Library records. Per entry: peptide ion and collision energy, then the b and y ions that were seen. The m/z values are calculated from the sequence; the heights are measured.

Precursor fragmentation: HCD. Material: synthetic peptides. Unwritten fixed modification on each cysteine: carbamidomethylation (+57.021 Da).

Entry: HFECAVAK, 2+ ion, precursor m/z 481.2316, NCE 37
[147.113,74%] y1
[218.150,76%] y2
[285.135,93%] b2
[287.608,12%] b4 2+
[317.218,20%] y3
[388.255,8%] y4
[414.177,27%] b3
[548.286,11%] y5
[574.208,54%] b4
[645.245,100%] b5
[677.329,11%] y6
[744.313,25%] b6
[824.397,12%] y7

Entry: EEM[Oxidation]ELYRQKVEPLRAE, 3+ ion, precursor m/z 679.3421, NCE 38
[148.060,4%] y1
[219.098,3%] y2
[259.092,10%] b2
[293.171,9%] y5 2+
[375.199,7%] y3
[406.128,5%] b3
[471.274,2%] y8 2+
[488.283,6%] y4
[585.336,100%] y5
[613.354,17%] y10 2+
[694.886,38%] y11 2+
[714.378,44%] y6
[751.428,28%] y12 2+
[813.446,32%] y7
[815.949,25%] y13 2+
[889.467,5%] y14 2+
[941.541,6%] y8
[1069.600,4%] y9

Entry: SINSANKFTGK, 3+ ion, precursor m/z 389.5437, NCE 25
[147.113,4%] y1
[201.123,15%] b2
[204.134,7%] y2
[305.182,6%] y3
[315.166,1%] b3
[347.698,2%] y6 2+
[383.216,6%] y7 2+
[426.732,28%] y8 2+
[431.725,6%] b8 2+
[452.250,8%] y4
[483.754,100%] y9 2+
[540.296,7%] y10 2+
[580.345,3%] y5
[694.388,8%] y6
[765.425,10%] y7
[852.457,4%] y8
[862.442,2%] b8

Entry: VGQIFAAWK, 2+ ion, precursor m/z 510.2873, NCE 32
[147.113,28%] y1
[157.097,27%] b2
[285.156,56%] b3
[311.671,7%] y5 2+
[333.192,54%] y2
[398.240,4%] b4
[404.229,40%] y3
[432.242,7%] y7 2+
[475.266,40%] y4
[622.335,100%] y5
[735.419,72%] y6
[863.477,14%] y7
[920.499,78%] y8

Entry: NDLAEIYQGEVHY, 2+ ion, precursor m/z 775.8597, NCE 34
[182.081,2%] y1
[230.077,100%] b2
[319.140,91%] y2
[343.161,91%] b3
[414.198,22%] b4
[418.208,21%] y3
[543.241,11%] b5
[547.251,4%] y4
[604.273,23%] y5
[656.325,1%] b6
[732.331,7%] y6
[819.388,1%] b7
[895.394,24%] y7
[1008.479,11%] y8
[1137.521,9%] y9
[1208.558,12%] y10
[1321.642,2%] y11

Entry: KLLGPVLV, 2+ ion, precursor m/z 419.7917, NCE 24
[118.086,42%] y1
[231.170,30%] y2
[242.186,1%] b2
[255.176,3%] b5 2+
[304.710,3%] b6 2+
[355.270,7%] b3
[361.252,5%] b7 2+
[412.292,4%] b4
[484.313,4%] y5
[509.345,4%] b5
[597.397,2%] y6
[608.413,100%] b6
[721.497,79%] b7

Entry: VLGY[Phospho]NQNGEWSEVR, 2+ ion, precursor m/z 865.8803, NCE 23
[175.119,36%] y1
[213.160,20%] b2
[274.187,32%] y2
[403.230,12%] y3
[490.262,50%] y4
[513.211,34%] b4
[627.254,11%] b5
[676.341,76%] y5
[755.312,15%] b6
[759.804,100%] y12 2+
[816.346,63%] y13 2+
[862.405,58%] y7
[869.355,15%] b7
[976.448,48%] y8
[1104.507,13%] y9
[1218.550,49%] y10
[1518.601,32%] y12
[1556.642,13%] b13

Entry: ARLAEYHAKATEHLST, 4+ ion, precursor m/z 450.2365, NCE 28
[120.066,31%] y1
[207.098,14%] y2
[228.146,2%] b2
[341.230,3%] b3
[365.524,2%] y10 3+
[371.205,2%] b10 3+
[412.267,6%] b4
[419.879,5%] y11 3+
[421.219,16%] b7 2+
[456.738,7%] b8 2+
[457.241,4%] y4
[479.254,6%] y9 2+
[493.588,100%] b13 3+
[520.785,4%] b9 2+
[531.283,41%] b14 3+
[541.309,28%] b5
[547.783,6%] y10 2+
[556.304,1%] b10 2+
[560.294,40%] b15 3+
[629.315,2%] y11 2+
[671.349,6%] b12 2+
[704.373,11%] b6
[739.879,20%] b13 2+
[841.432,1%] b7
[912.469,1%] b8

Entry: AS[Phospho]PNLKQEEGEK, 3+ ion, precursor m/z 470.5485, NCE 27
[147.113,17%] y1
[239.043,25%] b2
[333.177,13%] y3
[360.164,4%] y6 2+
[424.211,19%] y7 2+
[462.219,15%] y4
[480.753,18%] y8 2+
[537.775,43%] y9 2+
[586.301,100%] y10 2+
[591.262,16%] y5
[719.321,22%] y6
[847.416,10%] y7
[960.500,7%] y8
[1074.543,6%] y9